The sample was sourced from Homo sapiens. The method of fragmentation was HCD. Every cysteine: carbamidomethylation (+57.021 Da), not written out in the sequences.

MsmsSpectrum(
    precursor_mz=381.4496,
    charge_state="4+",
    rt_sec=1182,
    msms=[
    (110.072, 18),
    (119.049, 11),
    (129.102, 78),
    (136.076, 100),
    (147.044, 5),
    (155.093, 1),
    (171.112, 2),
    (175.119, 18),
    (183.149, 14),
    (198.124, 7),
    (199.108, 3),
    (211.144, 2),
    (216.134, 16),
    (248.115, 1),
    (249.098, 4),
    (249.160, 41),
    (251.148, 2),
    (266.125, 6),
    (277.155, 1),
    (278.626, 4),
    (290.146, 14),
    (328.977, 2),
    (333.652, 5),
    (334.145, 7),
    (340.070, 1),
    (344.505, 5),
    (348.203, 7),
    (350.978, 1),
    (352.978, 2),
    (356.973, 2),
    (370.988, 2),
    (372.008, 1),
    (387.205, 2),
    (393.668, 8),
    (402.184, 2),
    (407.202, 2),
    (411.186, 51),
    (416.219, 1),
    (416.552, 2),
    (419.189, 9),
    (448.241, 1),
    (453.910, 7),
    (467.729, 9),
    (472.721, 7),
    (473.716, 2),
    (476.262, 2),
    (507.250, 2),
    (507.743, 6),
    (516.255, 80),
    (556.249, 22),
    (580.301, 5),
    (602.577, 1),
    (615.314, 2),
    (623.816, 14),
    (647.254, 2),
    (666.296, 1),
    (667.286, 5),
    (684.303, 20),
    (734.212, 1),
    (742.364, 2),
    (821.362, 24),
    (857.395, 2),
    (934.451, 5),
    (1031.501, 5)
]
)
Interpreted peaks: immonium H = 110.072, immonium Y = 136.076, y(1) = 175.119, internal-PI-CO = 183.149, internal-SK-H2O = 198.124, internal-PI = 211.144, internal-SK = 216.134, a(2) = 249.160, internal-IH = 251.148, internal-HQ = 266.125, b(2) = 277.155, y(4)^2 = 278.626, y(2) = 290.146, y(5)-H2O^2 = 333.652, y(5)-NH3^2 = 334.145, y(8)^3 = 344.505, internal-PIH = 348.203, y(9)^3 = 387.205, y(6)-H2O^2 = 402.184, y(6)^2 = 411.186, y(10)^3 = 416.219, y(10)^3 iso1 = 416.552, y(3) = 419.189, y(11)^3 = 453.910, y(7)^2 = 467.729, internal-PIHQ = 476.262, y(8)-H2O^2 = 507.250, y(8)-NH3^2 = 507.743, y(8)^2 = 516.255, y(4) = 556.249, y(9)^2 = 580.301, y(10)^2 = 623.816, y(5)-H2O = 666.296, y(5)-NH3 = 667.286, y(5) = 684.303, internal-PIHQHE = 742.364, y(6) = 821.362, y(7) = 934.451, y(8) = 1031.501
Putative IDs:
1. YISKPIHQHEDR (99%)
PTMs: none
Elemental formula: C67H103N21O20
Theoretical neutral mass: 1521.7688 Da
Precursor error: +0.3 ppm
Intensity explained: 79%
Backbone bonds with an ion: 11 of 11
Protein: Ephrin-A1 (EFNA1, P20827)
Species: Homo sapiens
Observed mass: 1521.769 Da
Order not shown by the fragments: none